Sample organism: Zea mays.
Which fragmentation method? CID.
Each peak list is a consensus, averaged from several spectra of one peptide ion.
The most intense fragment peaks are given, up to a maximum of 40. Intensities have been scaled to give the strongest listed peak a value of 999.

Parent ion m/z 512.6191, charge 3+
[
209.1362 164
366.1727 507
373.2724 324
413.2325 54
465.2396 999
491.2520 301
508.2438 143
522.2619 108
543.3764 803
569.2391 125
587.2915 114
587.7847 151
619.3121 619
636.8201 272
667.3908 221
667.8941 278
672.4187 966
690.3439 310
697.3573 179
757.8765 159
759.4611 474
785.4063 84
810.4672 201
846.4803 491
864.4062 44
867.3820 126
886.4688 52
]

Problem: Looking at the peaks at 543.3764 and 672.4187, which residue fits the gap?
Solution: The two peaks differ by 129.0423; this matches glutamate (E), residue mass 129.0426.

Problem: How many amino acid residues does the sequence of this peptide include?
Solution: 15 residues long.

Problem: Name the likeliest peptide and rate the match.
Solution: DLHVPGASSEGLLIK
How sure: firm, 99%

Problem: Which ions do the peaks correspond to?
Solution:
373.27  y3
543.38  y5
672.42  y6
759.46  y7
846.48  y8
366.17  b3
465.24  b4
619.31  b6
690.34  b7
864.41  b9
413.23  int. EGLL

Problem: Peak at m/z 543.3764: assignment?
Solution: m/z 543.3764 represents y5, namely the last 5 residues (GLLIK), charge 1+.

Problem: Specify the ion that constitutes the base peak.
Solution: At m/z 465.2396: b4, corresponding to the first 4 residues (DLHV), charge 1+.

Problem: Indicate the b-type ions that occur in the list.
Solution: b3, b4, b6, b7 and b9.